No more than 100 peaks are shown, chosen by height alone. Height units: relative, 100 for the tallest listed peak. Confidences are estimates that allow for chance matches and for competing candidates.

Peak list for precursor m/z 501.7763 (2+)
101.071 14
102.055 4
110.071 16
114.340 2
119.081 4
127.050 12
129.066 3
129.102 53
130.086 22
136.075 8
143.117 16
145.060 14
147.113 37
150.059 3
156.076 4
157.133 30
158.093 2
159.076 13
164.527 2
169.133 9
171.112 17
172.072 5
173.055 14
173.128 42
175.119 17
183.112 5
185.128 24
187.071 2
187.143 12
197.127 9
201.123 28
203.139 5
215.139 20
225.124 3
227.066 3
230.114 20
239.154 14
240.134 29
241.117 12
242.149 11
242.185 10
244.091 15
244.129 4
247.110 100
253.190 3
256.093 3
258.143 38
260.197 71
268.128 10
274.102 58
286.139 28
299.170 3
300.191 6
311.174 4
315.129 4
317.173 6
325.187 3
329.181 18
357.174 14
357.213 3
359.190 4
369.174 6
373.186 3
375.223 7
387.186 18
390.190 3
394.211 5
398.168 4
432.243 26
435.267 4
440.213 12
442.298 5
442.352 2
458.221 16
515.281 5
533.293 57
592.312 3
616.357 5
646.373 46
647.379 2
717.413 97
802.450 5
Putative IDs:
#1 N[Deamidated]GIALTGDLK	confident
Molecular formula: C43H75N11O16
Precursor mass error: -1.3 ppm
Matched intensity: 51%
Backbone bonds with an ion: 8 of 9
Source protein: Uncharacterized protein (HMPREF9195_00692, A0AA87TGZ4)
Residues: 55-64
Observed mass: 1001.538 Da
Annotation: 129.102 (y1-H2O), 130.086 (y1-NH3), 145.060 (a2), 147.113 (y1), 173.055 (b2), 242.149 (int(GIA)), 242.185 (y2-H2O), 256.093 (int(TGD-H2O)), 258.143 (a3), 260.197 (y2), 268.128 (b3-H2O), 274.102 (int(TGD)), 286.139 (b3), 329.181 (a4), 357.174 (b4), 357.213 (y3-H2O), 375.223 (y3), 387.186 (int(LTGD)), 432.243 (y4), 515.281 (y5-H2O), 533.293 (y5), 646.373 (y6), 647.379 (y6 M+1), 717.413 (y7)

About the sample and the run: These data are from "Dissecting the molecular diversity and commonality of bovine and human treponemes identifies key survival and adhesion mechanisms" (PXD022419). Recorded for this sample: material: cell pellet. Digestion enzyme: trypsin. Analysis was carried out on Q Exactive.